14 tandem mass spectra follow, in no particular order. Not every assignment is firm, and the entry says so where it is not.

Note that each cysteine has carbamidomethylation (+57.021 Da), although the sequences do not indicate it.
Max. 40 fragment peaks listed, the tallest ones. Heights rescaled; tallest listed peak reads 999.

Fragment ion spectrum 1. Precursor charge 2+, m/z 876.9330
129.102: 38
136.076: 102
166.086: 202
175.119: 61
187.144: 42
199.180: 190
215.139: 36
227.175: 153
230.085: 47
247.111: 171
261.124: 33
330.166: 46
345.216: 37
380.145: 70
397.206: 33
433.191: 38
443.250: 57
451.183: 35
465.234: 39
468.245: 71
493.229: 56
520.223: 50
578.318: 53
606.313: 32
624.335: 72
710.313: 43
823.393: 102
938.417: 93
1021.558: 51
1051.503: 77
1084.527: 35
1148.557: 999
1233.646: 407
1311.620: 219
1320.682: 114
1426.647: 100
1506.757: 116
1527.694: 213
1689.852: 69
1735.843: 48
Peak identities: 397.21 (y3+ +YSK); 468.25 (y4+ +A); 624.34 (y6+ +GV); 1021.56 (y10+); 1233.65 (y12+ +PD); 1320.68 (y13+ +S); 1506.76 (y14+ +W); 247.11 (b2+ +VM(ox)); 433.19 (b3+ +W); 520.22 (b4+ +S); 129.10 (y1-H2O+); 136.08 (Imm-Y)
Match: VM(ox)WSPDGNLLGVAYSK
Match probability: 90%
Elemental formula: C79H121N19O24S
Matched intensity: 28%
Backbone bonds with an ion: 7 of 15

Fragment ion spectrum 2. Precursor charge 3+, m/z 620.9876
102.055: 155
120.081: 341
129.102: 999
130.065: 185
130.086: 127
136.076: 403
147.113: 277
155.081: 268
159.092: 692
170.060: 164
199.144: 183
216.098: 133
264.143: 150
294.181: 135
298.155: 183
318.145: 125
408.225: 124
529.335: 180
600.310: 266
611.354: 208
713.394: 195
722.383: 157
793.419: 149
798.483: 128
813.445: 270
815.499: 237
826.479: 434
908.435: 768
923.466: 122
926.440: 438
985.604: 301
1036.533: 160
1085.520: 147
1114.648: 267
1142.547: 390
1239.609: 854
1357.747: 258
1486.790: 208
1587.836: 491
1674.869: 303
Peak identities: 147.11 (y1+ +K); 529.34 (y5+); 815.50 (y8+ +ASK); 985.60 (y10+ +GL); 1114.65 (y11+ +E); 1357.75 (y13+ +GW); 1486.79 (y14+ +E); 1587.84 (y15+ +T); 1674.87 (y16+ +S); 129.10 (y1-H2O+); 130.09 (y1-NH3+); 102.06 (Imm-E); 159.09 (Imm-W)
Match: WSTEGWEGLASKPITAK
Match probability: 99%
Elemental formula: C85H129N21O26
Matched intensity: 39%
Backbone bonds with an ion: 9 of 16
From protein: Uncharacterized protein LOC107767205 (LOC107767205, A0AC58UU74)

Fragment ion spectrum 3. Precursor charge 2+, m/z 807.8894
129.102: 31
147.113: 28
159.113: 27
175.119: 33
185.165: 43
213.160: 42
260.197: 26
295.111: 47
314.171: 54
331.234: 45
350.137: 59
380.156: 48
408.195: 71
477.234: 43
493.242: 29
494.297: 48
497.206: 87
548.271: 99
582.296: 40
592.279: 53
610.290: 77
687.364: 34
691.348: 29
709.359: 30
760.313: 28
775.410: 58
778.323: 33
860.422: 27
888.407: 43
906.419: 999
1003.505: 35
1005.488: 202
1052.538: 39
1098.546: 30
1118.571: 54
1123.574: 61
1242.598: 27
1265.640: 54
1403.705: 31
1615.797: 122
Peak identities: 147.11 (y1+ +K); 906.42 (y8+); 1005.49 (y9+ +V); 1118.57 (y10+ +L); 1265.64 (y11+ +F); 350.14 (b3+ +TTM(ox)); 497.21 (b4+ +F); 610.29 (b5+ +L); 709.36 (b6+ +V); 129.10 (y1-H2O+); 888.41 (y8-H2O+); 592.28 (b5-H2O+); 691.35 (b6-H2O+); 582.30 (a5+); 185.17 (int LV-CO); 213.16 (int LV); 295.11 (int M(ox)F); 408.20 (int M(ox)FL)
Match: TTM(ox)FLVPPSDFSEK
Match probability: 90%
Elemental formula: C73H111N15O24S
Matched intensity: 67%
Backbone bonds with an ion: 5 of 13

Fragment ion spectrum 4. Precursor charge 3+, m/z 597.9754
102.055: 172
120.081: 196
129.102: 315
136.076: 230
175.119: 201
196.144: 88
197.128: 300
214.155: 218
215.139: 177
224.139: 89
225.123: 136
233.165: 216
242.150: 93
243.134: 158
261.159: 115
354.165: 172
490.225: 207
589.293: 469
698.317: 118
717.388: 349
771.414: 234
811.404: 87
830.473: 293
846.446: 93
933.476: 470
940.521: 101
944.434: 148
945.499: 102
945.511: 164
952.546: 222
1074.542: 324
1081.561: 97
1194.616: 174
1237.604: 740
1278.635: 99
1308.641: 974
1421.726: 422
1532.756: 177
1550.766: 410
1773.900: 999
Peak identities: 175.12 (y1+ +R); 490.23 (y4+ +EAD); 589.29 (y5+ +V); 717.39 (y6+ +K); 830.47 (y7+ +L); 945.50 (y8+ +D); 1074.54 (y9+ +E); 1237.60 (y10+ +Y); 1308.64 (y11+ +A); 1421.73 (y12+ +L); 1550.77 (y13+ +E); 242.15 (b2+ +QL); 1532.76 (y13-H2O+); 224.14 (b2-H2O+); 225.12 (b2-NH3+); 354.17 (b3-NH3+); 944.43 (b8-H2O+); 214.16 (a2+); 215.14 (int LE-CO); 243.13 (int LE); 102.06 (Imm-E); 136.08 (Imm-Y)
Match: QLELAYEDLKVEADR
Match probability: 99%
Elemental formula: C78H126N20O28
Matched intensity: 60%
Backbone bonds with an ion: 11 of 14

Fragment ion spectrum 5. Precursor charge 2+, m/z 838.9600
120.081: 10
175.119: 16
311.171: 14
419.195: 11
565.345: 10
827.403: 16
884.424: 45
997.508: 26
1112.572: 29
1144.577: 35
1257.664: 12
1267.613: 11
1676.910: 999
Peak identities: 175.12 (y1+ +R); 1112.57 (y10+); 565.35 (b5+); 997.51 (y9-H2O+); 1676.91 (precursor+); 120.08 (Imm-F)
Match: (pyro)-QAILRPGPPEEFALR
Match probability: 60%
Close rivals: anything else (confidence 40%)

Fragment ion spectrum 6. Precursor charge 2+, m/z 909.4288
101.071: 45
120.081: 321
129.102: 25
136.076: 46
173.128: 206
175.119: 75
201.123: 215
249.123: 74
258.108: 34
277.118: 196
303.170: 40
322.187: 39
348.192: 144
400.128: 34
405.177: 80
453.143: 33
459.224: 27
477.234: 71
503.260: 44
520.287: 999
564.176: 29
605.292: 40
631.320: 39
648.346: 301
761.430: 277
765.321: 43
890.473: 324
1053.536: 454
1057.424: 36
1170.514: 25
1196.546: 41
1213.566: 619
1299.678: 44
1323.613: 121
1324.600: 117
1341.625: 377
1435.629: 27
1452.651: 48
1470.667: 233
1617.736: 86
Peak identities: 175.12 (y1+ +R); 322.19 (y2+ +F); 520.29 (y4+ +PT); 648.35 (y5+ +Q); 761.43 (y6+ +L); 890.47 (y7+ +E); 1053.54 (y8+ +Y); 1213.57 (y9+ +C); 1341.63 (y10+ +Q); 1470.67 (y11+ +E); 1617.74 (y12+ +F); 201.12 (b2+ +SL); 348.19 (b3+ +F); 477.23 (b4+ +E); 605.29 (b5+ +Q); 765.32 (b6+ +C); 1057.42 (b8+ +YE); 1170.51 (b9+ +L); 503.26 (y4-NH3+); 631.32 (y5-NH3+); 1196.55 (y9-NH3+); 1323.61 (y10-H2O+); 1324.60 (y10-NH3+); 1452.65 (y11-H2O+); 459.22 (b4-H2O+); 173.13 (a2+); 249.12 (int TF); 258.11 (int EQ); 277.12 (int FE); 405.18 (int FEQ); 453.14 (int CYE); 101.07 (Imm-Q); 120.08 (Imm-F); 136.08 (Imm-Y)
Match: SLFEQCYELQPTFR
Match probability: 99%
Elemental formula: C82H120N20O25S
Matched intensity: 97%
Backbone bonds with an ion: 11 of 13

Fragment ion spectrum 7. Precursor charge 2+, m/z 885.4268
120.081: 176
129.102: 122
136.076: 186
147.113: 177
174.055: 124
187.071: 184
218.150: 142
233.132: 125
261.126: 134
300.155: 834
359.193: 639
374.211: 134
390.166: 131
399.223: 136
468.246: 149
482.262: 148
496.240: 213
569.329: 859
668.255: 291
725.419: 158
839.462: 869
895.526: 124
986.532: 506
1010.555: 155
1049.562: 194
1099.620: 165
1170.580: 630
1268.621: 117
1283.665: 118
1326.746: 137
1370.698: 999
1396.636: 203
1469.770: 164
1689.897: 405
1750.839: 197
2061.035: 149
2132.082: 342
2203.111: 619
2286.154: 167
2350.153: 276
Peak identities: 147.11 (y1+ +K); 261.13 (b2+ +M(ox)L); 374.21 (b3+ +L); 1396.64 (b12+); 129.10 (y1-H2O+); 233.13 (a2+); 120.08 (Imm-F)
Match: M(ox)LLFTNEDDPFGNLK
Match probability: 90%
Elemental formula: C79H120N18O26S
Matched intensity: 9%
Backbone bonds with an ion: 4 of 14

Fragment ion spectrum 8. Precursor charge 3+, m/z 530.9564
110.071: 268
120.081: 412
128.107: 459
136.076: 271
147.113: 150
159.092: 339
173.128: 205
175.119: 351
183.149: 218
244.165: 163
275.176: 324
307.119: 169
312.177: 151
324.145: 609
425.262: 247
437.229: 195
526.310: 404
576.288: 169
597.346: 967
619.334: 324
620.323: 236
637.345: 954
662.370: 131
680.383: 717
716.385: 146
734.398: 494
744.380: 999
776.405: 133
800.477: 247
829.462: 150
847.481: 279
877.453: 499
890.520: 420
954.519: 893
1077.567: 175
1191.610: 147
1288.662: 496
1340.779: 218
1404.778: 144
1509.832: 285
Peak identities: 175.12 (y1+ +R); 312.18 (y2+ +H); 425.26 (y3+ +L); 526.31 (y4+ +T); 597.35 (y5+ +A); 744.38 (y6+ +M(ox)); 954.52 (y8+ +PI); 1404.78 (y12+); 324.15 (b2+ +WH); 437.23 (b3+ +L); 637.35 (b5+ +SL); 734.40 (b6+ +P); 847.48 (b7+ +I); 680.38 (y6-CH4SO+); 890.52 (y8-CH4SO+); 1340.78 (y12-CH4SO+); 619.33 (b5-H2O+); 716.39 (b6-H2O+); 110.07 (Imm-H); 159.09 (Imm-W)
Match: WHLSLPIM(ox)ATLHR
Match probability: 99%
Elemental formula: C73H115N21O17S
Matched intensity: 64%
Backbone bonds with an ion: 11 of 12

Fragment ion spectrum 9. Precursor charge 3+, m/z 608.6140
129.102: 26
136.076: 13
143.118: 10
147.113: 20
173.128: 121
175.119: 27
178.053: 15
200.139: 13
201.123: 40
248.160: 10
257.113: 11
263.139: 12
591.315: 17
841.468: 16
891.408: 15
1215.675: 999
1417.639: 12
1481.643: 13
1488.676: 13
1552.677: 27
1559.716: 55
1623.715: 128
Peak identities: 175.12 (y1+ +R); 891.41 (y7+); 1481.64 (y12+); 1552.68 (y13+ +A); 1623.72 (y14+ +A); 201.12 (b2+ +SI); 1417.64 (y12-CH4SO+); 1488.68 (y13-CH4SO+); 1559.72 (y14-CH4SO+); 173.13 (a2+)
Match: SIAAEM(ox)EGKTEEEVER
Match probability: 90%
Elemental formula: C73H122N20O32S
Matched intensity: 28%
Backbone bonds with an ion: 5 of 15

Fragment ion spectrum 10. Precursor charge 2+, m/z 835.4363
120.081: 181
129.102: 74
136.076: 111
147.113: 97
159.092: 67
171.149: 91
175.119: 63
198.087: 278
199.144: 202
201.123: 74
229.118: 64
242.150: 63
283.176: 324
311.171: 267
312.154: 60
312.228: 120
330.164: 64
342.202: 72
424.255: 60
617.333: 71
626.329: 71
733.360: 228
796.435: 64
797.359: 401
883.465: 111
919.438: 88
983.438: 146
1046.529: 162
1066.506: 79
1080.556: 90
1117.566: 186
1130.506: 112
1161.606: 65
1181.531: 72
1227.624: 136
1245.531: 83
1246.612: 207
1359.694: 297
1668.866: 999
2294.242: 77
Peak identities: 147.11 (y1+ +K); 1080.56 (y9+); 1227.62 (y10+ +F); 229.12 (b2+ +VE); 330.16 (b3+ +T); 129.10 (y1-H2O+); 312.15 (b3-H2O+); 201.12 (a2+); 120.08 (Imm-F)
Match: VETLFEDIFTVTQK
Match probability: 90%
Elemental formula: C77H120N16O25
Matched intensity: 14%
Backbone bonds with an ion: 5 of 13

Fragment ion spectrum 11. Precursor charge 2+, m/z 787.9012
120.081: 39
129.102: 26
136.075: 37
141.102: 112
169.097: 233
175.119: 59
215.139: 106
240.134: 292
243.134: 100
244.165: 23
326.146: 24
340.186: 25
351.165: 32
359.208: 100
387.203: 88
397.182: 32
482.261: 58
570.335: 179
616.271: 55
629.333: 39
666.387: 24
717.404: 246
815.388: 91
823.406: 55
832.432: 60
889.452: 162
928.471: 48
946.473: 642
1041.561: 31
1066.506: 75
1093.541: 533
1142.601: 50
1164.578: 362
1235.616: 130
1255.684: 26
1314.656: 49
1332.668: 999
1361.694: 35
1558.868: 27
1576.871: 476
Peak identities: 175.12 (y1+ +R); 570.34 (y5+); 717.40 (y6+ +F); 832.43 (y7+ +D); 889.45 (y8+ +G); 946.47 (y9+ +G); 1093.54 (y10+ +F); 1164.58 (y11+ +A); 1235.62 (y12+ +A); 1332.67 (y13+ +P); 243.13 (b2+ +LE); 340.19 (b3+ +P); 482.26 (b5+ +AA); 629.33 (b6+ +F); 928.47 (y9-H2O+); 1314.66 (y13-H2O+); 215.14 (a2+); 141.10 (int PA-CO); 169.10 (int PA); 240.13 (int PAA); 387.20 (int PAAF); 120.08 (Imm-F)
Match: LEPAAFGGDFPAQVR
Match probability: 99%
Elemental formula: C72H107N19O21
Matched intensity: 79%
Backbone bonds with an ion: 10 of 14

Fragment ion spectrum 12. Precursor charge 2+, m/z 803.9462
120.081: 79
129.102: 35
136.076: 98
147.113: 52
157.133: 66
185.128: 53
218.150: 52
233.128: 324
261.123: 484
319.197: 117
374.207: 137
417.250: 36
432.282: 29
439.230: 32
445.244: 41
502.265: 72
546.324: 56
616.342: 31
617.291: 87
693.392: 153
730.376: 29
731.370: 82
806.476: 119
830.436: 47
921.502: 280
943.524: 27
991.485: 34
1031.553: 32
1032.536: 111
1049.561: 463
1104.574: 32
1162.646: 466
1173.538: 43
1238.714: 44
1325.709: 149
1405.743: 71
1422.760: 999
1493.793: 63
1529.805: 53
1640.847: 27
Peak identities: 147.11 (y1+ +K); 218.15 (y2+ +A); 319.20 (y3+ +T); 432.28 (y4+ +I); 546.32 (y5+ +N); 693.39 (y6+ +F); 806.48 (y7+ +I); 921.50 (y8+ +D); 1049.56 (y9+ +Q); 1162.65 (y10+ +I); 1325.71 (y11+ +Y); 1422.76 (y12+ +P); 1493.79 (y13+ +A); 185.13 (b2+ +LA); 445.24 (b4+ +PY); 129.10 (y1-H2O+); 1031.55 (y9-H2O+); 1032.54 (y9-NH3+); 1405.74 (y12-NH3+); 157.13 (a2+); 417.25 (a4+); 233.13 (int PY-CO); 261.12 (int PY); 374.21 (int PYI); 502.27 (int PYIQ); 617.29 (int PYIQD); 730.38 (int PYIQDI); 120.08 (Imm-F); 136.08 (Imm-Y)
Match: LAPYIQDIFNITAK
Match probability: 99%
Elemental formula: C76H119N17O21
Matched intensity: 91%
Backbone bonds with an ion: 13 of 13

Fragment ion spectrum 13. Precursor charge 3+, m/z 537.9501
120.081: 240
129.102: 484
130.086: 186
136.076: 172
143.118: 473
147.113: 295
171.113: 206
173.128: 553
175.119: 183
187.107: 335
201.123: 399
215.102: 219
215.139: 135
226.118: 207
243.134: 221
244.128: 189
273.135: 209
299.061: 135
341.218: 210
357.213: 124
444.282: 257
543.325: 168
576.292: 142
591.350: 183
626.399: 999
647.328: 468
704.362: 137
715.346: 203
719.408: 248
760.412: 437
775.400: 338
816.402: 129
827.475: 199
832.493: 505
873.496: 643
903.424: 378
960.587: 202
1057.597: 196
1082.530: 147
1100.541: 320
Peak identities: 175.12 (y1+ +R); 626.40 (y6+); 827.48 (y9+ +GGS); 215.10 (b2+ +DV); 187.11 (a2+)
Match: DVIAEADAGGSPALVAR
Match probability: 90%
Elemental formula: C68H114N20O25
Matched intensity: 17%
Backbone bonds with an ion: 4 of 16

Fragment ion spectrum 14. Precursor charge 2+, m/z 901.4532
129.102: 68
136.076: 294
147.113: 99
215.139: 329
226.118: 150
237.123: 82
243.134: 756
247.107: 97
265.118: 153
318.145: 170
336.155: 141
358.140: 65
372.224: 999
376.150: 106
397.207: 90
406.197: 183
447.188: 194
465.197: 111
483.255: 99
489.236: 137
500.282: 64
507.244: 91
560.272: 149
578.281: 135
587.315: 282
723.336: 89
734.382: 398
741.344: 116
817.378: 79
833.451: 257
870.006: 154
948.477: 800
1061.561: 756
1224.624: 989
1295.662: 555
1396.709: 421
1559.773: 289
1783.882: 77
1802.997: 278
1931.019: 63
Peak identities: 147.11 (y1+ +K); 372.22 (y3+ +PQ); 500.28 (y4+ +Q); 587.32 (y5+ +S); 734.38 (y6+ +F); 833.45 (y7+ +V); 948.48 (y8+ +D); 1061.56 (y9+ +L); 1224.62 (y10+ +Y); 1295.66 (y11+ +A); 1396.71 (y12+ +T); 1559.77 (y13+ +Y); 243.13 (b2+ +IE); 406.20 (b3+ +Y); 507.24 (b4+ +T); 578.28 (b5+ +A); 741.34 (b6+ +Y); 129.10 (y1-H2O+); 483.26 (y4-NH3+); 489.24 (b4-H2O+); 560.27 (b5-H2O+); 723.34 (b6-H2O+); 215.14 (a2+); 226.12 (int QP); 237.12 (int YT-CO); 247.11 (int YT-H2O); 265.12 (int YT); 318.15 (int YTA-H2O); 336.16 (int YTA); 465.20 (int EYTA); 136.08 (Imm-Y)
Match: IEYTAYLDVFSQPQK
Match probability: 99%
Elemental formula: C84H124N18O26
Matched intensity: 89%
Backbone bonds with an ion: 12 of 14

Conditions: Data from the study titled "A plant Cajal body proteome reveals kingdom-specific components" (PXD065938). Species of origin: Nicotiana benthamiana. Digest: trypsin. The software merged each recognised isotope cluster into one peak at charge 1.